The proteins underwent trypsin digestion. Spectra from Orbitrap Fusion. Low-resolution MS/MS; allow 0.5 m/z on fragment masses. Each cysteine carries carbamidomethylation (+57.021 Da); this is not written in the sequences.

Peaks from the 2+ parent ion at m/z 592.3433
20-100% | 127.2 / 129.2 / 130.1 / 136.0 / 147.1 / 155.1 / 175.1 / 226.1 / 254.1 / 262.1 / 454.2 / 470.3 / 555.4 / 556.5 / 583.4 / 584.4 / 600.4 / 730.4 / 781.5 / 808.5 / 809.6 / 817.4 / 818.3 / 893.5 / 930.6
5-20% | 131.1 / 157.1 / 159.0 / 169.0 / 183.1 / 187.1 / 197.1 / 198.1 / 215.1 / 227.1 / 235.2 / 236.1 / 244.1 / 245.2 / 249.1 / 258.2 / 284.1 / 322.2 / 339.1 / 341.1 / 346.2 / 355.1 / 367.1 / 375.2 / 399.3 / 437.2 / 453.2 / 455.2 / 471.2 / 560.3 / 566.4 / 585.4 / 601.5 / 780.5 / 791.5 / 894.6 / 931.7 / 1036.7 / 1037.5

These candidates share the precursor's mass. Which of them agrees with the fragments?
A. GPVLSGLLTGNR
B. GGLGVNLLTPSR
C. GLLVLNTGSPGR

Option A, GPVLSGLLTGNR. Count the b and y ions that match: 10 for A, 2 for B and 2 for C.

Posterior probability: 0.95
Fragment annotation: 127.2 -> a2; 155.1 -> b2; 157.1 -> y1-H2O; 175.1 -> y1; 226.1 -> a3; 236.1 -> b3-H2O; 254.1 -> b3; 339.1 -> a4; 346.2 -> y3; 367.1 -> b4; 454.2 -> b5; 455.2 -> b5 iso1; 560.3 -> y5; 583.4 -> precursor-H2O++; 730.4 -> y7; 817.4 -> y8; 818.3 -> y8 iso1; 930.6 -> y9; 931.7 -> y9 iso1